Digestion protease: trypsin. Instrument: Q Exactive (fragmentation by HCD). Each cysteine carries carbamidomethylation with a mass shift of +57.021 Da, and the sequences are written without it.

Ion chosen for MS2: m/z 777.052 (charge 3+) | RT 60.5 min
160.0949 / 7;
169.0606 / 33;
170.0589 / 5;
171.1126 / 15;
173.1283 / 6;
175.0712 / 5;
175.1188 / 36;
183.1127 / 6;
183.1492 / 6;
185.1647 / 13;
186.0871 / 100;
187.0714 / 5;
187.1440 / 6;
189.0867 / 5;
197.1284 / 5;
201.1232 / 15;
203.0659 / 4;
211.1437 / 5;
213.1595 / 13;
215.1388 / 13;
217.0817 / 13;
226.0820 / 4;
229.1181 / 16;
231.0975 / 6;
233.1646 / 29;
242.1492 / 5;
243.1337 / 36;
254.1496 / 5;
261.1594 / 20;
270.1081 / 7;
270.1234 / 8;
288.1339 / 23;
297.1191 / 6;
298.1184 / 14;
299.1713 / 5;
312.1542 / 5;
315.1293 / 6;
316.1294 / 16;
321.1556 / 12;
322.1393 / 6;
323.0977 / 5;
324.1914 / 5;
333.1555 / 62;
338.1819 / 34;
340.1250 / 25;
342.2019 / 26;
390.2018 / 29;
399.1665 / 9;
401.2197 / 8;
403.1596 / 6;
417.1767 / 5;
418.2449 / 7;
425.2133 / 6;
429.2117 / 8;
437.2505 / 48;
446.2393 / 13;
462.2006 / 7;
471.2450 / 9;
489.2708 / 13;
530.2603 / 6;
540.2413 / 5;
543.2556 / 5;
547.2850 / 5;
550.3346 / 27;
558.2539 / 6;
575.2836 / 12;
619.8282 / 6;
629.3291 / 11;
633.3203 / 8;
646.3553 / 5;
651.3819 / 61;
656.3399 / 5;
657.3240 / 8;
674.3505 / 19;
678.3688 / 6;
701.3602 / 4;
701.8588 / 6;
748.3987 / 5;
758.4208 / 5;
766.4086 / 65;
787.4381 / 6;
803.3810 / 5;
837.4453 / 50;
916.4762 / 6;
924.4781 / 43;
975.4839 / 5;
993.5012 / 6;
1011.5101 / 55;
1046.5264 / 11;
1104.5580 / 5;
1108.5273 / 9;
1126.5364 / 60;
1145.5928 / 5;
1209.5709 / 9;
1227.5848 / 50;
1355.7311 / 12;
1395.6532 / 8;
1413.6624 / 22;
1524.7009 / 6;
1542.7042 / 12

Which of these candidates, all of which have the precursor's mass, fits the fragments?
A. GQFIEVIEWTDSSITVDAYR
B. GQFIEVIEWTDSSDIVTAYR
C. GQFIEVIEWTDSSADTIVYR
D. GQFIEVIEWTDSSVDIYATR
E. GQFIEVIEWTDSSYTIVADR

C - GQFIEVIEWTDSSADTIVYR. b and y ions that find a matching peak: 16 for A, 16 for B, 20 for C, 15 for D and 15 for E.

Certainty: confident, 99%
Identified fragments: y1 (175.1188), y2 (338.1819), y3 (437.2505), y4 (550.3346), y5 (651.3819), y6 (766.4086), y7 (837.4453), y8 (924.4781), y9 (1011.5101), y10 (1126.5364), y11 (1227.5848), y12 (1413.6624), y13 (1542.7042), b2 (186.0871), b3 (333.1555), b4 (446.2393), b5 (575.2836), b6 (674.3505), b7 (787.4381), b8 (916.4762), y2-NH3 (321.1556), y6-H2O (748.3987), y9-H2O (993.5012), y10-H2O (1108.5273), y11-H2O (1209.5709), y12-H2O (1395.6532), y13-H2O (1524.7009), b2-NH3 (169.0606), b3-NH3 (316.1294), b4-NH3 (429.2117), b5-NH3 (558.2539), b6-H2O (656.3399), b6-NH3 (657.3240), a4 (418.2449), a5 (547.2850), a6 (646.3553), internal SS (175.0712), internal VI-CO (185.1647), internal AD (187.0714), internal TI-CO (187.1440), internal TD-CO (189.0867), internal TI-H2O (197.1284), internal EV-CO (201.1232), internal DS (203.0659), internal VI (213.1595), internal TI (215.1388), internal TD (217.0817), internal EV (229.1181), internal FI-CO (233.1646), internal IE (243.1337), internal FI (261.1594), internal WT-H2O (270.1234), internal WT (288.1339), internal IEV-H2O (324.1914), internal IEV (342.2019), internal FIE (390.2018), internal EWT-H2O (399.1665), internal WTD (403.1596), internal EWT (417.1767), internal EVIE (471.2450), internal FIEV (489.2708), internal IEWT (530.2603)